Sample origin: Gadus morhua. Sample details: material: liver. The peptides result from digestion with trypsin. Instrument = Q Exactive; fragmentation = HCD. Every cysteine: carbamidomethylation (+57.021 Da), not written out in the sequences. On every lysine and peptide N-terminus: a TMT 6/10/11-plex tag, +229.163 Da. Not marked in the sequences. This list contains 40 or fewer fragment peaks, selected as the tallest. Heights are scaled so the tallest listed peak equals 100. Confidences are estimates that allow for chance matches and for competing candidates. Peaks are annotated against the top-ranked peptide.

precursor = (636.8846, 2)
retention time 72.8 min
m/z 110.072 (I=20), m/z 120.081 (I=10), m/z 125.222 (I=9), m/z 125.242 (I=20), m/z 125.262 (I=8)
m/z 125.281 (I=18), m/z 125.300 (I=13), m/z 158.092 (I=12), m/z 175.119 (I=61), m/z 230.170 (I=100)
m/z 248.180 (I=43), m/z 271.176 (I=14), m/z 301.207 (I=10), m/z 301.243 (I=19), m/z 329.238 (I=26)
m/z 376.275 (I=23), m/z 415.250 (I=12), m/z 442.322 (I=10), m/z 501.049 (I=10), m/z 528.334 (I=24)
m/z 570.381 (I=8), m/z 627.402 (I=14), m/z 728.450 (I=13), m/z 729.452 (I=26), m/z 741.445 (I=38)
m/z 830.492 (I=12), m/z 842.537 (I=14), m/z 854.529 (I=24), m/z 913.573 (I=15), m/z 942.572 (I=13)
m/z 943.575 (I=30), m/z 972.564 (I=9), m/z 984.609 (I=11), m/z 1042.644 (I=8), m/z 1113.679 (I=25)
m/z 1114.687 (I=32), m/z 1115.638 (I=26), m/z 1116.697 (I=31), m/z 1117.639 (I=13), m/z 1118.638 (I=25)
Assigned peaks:
| m/z | ion |
|---|---|
| 175.119 | y1 |
| 972.564 | y8 |
| 301.207 | b1 |
| 415.250 | b2 |
| 528.334 | b3 |
| 627.402 | b4 |
| 741.445 | b5 |
| 854.529 | b6 |
| 158.092 | y1-17 |
| 271.176 | y2-17 |
| 230.170 | tag ion |
Candidate: ANIVNLMLR
Certainty: 99%
Alternatives: none
Mods: only the fixed ones
Calculated mass: 1271.7587 Da
Bond coverage: 7 of 8
Protein: Exportin-2 (cse1l, A0A8C4ZB02)